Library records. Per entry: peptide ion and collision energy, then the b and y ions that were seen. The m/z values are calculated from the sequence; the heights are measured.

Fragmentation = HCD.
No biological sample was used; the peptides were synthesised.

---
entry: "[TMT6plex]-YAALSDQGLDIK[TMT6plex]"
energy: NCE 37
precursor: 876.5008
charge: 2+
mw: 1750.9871
m_z: [376.28, 393.23, 464.27, 489.36, 535.31, 604.39, 648.39, 717.47, 735.42, 774.49, 850.45, 902.55, 978.51, 1017.58, 1035.53, 1104.61, 1148.61, 1217.69, 1263.64, 1288.73, 1359.77, 1376.73]
relInt: [59, 52, 58, 100, 71, 24, 36, 6, 14, 20, 50, 20, 13, 10, 13, 20, 7, 9, 34, 8, 12, 5]
assignment: ["y1", "b1", "b2", "y2", "b3", "y3", "b4", "y4", "b5", "y5", "b6", "y6", "b7", "y7", "b8", "y8", "b9", "y9", "b10", "y10", "y11", "b11"]

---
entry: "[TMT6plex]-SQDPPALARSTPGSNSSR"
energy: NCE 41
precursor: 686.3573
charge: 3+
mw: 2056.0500
m_z: [175.12, 262.15, 317.20, 349.18, 352.67, 445.26, 463.23, 524.76, 550.26, 560.29, 607.28, 657.34, 677.37, 700.87, 704.33, 749.39, 754.41, 797.92, 805.38, 825.43, 892.41, 938.51]
relInt: [11, 2, 8, 2, 2, 9, 1, 1, 1, 87, 2, 7, 1, 4, 15, 100, 1, 1, 3, 6, 9, 2]
assignment: ["y1", "y2", "b1", "y3", "y7++", "b2", "y4", "y10++", "y5", "b3", "y6", "b4", "b11++", "y14++", "y7", "y15++", "b13++", "b14++", "y8", "b6", "y9", "b7"]

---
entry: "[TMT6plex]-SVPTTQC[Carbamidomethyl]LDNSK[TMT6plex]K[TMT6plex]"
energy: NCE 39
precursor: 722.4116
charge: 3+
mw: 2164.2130
m_z: [317.20, 367.27, 376.28, 410.79, 416.27, 467.81, 513.32, 525.32, 581.86, 614.37, 661.88, 715.42, 725.91, 733.53, 820.57, 826.96, 843.48, 875.48, 925.02, 934.61, 1003.51, 1049.64, 1116.59, 1162.72, 1231.62, 1322.75, 1345.66]
relInt: [100, 3, 25, 8, 87, 65, 2, 8, 5, 11, 8, 10, 6, 5, 6, 5, 7, 38, 4, 10, 4, 9, 1, 3, 6, 4, 1]
assignment: ["b1", "y2++", "y1", "y3++", "b2", "y4++", "b3", "y5++", "y6++", "b4", "y7++", "b5", "y8++", "y2", "y3", "y10++", "b6", "y11++", "y12++", "y4", "b7", "y5", "b8", "y6", "b9", "y7", "b10"]

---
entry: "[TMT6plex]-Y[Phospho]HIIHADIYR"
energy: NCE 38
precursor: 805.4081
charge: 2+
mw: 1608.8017
m_z: [175.12, 338.18, 451.27, 473.20, 487.25, 566.29, 580.28, 610.26, 636.82, 637.33, 718.35, 723.34, 774.39, 836.43, 887.47, 973.49, 1000.56, 1137.62, 1159.55]
relInt: [98, 15, 100, 50, 20, 14, 84, 76, 10, 26, 6, 46, 55, 45, 42, 8, 22, 29, 22]
assignment: ["y1", "y2", "y3", "b1", "b5++", "y4", "b7++", "b2", "b8++", "y5", "b9++", "b3", "y6", "b4", "y7", "b5", "y8", "y9", "b7"]

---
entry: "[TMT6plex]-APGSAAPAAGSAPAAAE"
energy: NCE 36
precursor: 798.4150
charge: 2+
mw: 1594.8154
m_z: [148.06, 219.10, 290.13, 301.21, 361.17, 455.28, 458.22, 529.26, 542.31, 613.35, 684.39, 781.44, 852.48, 923.51, 980.54, 1067.57, 1138.61]
relInt: [11, 7, 8, 22, 3, 2, 50, 3, 7, 27, 100, 1, 13, 10, 5, 15, 20]
assignment: ["y1", "y2", "y3", "b1", "y4", "b3", "y5", "y6", "b4", "b5", "b6", "b7", "b8", "b9", "b10", "b11", "b12"]